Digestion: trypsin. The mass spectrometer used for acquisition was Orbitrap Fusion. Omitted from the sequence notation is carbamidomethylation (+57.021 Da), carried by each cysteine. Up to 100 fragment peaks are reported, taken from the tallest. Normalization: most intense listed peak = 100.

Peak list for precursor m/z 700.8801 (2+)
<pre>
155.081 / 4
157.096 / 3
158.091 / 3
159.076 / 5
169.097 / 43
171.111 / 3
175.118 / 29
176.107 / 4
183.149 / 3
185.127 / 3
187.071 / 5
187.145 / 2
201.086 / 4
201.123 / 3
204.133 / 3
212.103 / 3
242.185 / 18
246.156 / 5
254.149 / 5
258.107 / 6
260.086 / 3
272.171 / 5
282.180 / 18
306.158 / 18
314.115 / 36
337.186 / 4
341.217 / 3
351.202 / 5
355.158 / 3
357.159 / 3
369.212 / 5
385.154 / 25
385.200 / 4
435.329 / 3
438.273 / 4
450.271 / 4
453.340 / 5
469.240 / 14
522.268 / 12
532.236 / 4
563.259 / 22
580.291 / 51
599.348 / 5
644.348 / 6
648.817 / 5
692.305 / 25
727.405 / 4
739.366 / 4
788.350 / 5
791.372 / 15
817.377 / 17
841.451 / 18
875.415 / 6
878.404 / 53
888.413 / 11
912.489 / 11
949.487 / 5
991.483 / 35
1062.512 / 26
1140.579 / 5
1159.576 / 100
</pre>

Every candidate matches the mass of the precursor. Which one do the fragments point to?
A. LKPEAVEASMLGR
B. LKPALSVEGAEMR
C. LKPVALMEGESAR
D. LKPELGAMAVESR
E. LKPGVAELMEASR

Candidate B. Compare the matched b and y ions: 6 for A, 12 for B, 7 for C, 6 for D and 6 for E.

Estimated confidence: secure
Peak labels:
175.12	y1+
306.16	y2+
563.26	y5+
692.31	y6+
791.37	y7+
878.40	y8+
991.48	y9+
1062.51	y10+
1159.58	y11+
580.29	y11++
644.35	y12++
242.19	b2+
158.09	y1-NH3+
159.08	int. EG-CO
169.10	int. PA
185.13	int. AL
187.07	int. EG
201.09	int. AE
201.12	int. LS
258.11	int. EGA
282.18	int. PAL
369.21	int. PALS